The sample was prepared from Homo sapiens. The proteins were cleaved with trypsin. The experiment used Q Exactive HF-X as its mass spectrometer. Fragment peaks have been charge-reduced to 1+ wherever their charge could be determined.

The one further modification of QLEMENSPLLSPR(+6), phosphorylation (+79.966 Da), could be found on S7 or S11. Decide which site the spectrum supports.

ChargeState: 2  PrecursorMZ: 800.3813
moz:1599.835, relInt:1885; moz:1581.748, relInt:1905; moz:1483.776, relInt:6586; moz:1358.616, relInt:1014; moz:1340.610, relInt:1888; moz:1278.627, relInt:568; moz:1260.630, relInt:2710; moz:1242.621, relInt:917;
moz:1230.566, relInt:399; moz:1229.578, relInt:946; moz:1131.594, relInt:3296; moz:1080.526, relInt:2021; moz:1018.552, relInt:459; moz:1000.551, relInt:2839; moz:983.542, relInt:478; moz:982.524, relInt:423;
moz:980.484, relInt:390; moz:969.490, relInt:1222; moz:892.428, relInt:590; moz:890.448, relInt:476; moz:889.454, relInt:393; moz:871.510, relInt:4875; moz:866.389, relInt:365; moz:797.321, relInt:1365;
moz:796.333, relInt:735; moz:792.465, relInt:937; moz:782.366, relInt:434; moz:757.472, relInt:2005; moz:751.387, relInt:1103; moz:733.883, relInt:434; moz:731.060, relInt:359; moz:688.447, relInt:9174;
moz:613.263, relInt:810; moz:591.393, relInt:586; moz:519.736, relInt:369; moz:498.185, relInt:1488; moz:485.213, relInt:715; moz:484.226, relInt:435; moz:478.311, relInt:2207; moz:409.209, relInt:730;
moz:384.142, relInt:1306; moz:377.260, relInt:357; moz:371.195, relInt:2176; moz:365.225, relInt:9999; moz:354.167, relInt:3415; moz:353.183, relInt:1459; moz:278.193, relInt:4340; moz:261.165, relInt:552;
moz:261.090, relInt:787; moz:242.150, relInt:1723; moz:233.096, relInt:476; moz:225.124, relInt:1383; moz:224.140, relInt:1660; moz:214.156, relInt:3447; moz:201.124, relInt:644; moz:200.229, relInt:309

Localization to S7 is in line with y3 at 365.225, y4 at 478.311 and y6 at 688.447; localization to S11 is not. The site of modification is S7; the peptide is QLEMENS(ph)PLLSPR(+6).

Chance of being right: 99%
Peaks accounted for:
365.23 → y3
688.45 → y6
871.51 → y8-H3PO4
278.19 → y2
214.16 → a2
354.17 → b3-NH3
1131.59 → y10-H3PO4
1000.55 → y9-H3PO4
1260.63 → y11-H3PO4
478.31 → y4
371.20 → b3
1080.53 → y9-H2O
757.47 → y7-H3PO4
1340.61 → y11-H2O
242.15 → b2
224.14 → b2-H2O
353.18 → b3-H2O
225.12 → b2-NH3
969.49 → y8
751.39 → precursor-H3PO4²⁺
1358.62 → y11
1229.58 → y10
613.26 → b5-H2O
261.09 → internal EM
485.21 → b4-NH3
201.12 → internal LS
591.39 → y5
261.17 → y2-NH3
233.10 → internal EM-CO
484.23 → b4-H2O